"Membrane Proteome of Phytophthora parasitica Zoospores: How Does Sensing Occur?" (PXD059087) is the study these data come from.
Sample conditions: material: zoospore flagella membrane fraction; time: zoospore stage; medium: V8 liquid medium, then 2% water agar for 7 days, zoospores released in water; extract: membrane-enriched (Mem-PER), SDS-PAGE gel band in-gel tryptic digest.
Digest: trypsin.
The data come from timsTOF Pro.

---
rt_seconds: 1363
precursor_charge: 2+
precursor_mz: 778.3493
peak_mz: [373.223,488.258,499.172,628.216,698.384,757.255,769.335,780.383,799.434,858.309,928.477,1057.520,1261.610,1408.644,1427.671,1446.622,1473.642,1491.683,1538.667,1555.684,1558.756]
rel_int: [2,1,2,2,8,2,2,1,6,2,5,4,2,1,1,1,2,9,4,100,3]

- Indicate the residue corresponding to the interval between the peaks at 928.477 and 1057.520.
  Peak-to-peak difference 129.043; matches glutamate (E), residue mass 129.043.

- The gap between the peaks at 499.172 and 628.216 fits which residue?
  The observed gap, 129.044, agrees with the residue mass of glutamate (E), 129.043.

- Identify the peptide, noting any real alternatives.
  * M(ox)M(ox)GFEETPLDTPR (prob. 99%)

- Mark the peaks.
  {"parent": 1555.68, "y6": 698.38, "y7": 799.43, "y8": 928.48, "y9": 1057.52, "b6": 757.26, "parent-H2O++": 769.34, "b7": 858.31, "b4": 499.17, "b5": 628.22, "y11": 1261.61, "y3": 373.22, "y12": 1408.64}

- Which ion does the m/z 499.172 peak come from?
  m/z 499.172 = b4; the first 4 residues (MMGF), charge 1+.

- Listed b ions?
  b4, b5, b6 and b7.